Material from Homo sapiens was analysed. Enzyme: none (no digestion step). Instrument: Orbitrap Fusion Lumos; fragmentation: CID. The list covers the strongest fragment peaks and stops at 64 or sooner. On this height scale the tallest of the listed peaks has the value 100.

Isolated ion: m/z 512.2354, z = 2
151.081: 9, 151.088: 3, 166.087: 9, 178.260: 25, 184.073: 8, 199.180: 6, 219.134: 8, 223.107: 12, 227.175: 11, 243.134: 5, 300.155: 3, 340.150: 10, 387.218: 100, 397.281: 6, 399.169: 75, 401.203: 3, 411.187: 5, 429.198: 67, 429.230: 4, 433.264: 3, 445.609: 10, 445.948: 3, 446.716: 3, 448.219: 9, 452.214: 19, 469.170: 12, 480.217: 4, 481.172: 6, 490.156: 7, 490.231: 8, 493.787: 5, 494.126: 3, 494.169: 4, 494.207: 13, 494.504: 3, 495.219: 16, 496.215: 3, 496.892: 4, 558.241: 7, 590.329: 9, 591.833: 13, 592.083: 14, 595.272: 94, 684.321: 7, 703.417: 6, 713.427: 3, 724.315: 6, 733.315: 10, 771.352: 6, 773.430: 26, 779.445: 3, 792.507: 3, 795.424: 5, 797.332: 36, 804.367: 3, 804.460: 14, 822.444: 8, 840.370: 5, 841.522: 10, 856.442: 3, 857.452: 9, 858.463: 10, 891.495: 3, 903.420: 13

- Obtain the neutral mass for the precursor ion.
  1022.456 Da, which is the difference m/z − 1.00728 multiplied by 2.

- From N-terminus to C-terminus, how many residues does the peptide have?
  Its length is 10 residues.

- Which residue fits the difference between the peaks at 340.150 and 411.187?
  The two peaks differ by 71.037; this matches alanine (A), residue mass 71.037.

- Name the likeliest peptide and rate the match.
  GEIESPASSF
Certainty: 99%
Alternatives: nothing close

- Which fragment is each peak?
  m/z 166.087: y_1 +F
m/z 340.150: y_3 +SS
m/z 411.187: y_4 +A
m/z 595.272: y_6 +SP
m/z 724.315: y_7 +E
m/z 300.155: b_3 +GEI
m/z 429.198: b_4 +E
m/z 684.321: b_7 +SPA
m/z 771.352: b_8 +S
m/z 490.231: y_5-H2O
m/z 840.370: b_9-H2O
m/z 401.203: a_4

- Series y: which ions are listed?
  y1, y3, y4, y6 and y7.

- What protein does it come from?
  Integrin beta-5 (ITGB5, P18084), residues 77 to 86.

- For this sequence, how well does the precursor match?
  We calculate m/z 512.2351, so the error is +0.6 ppm.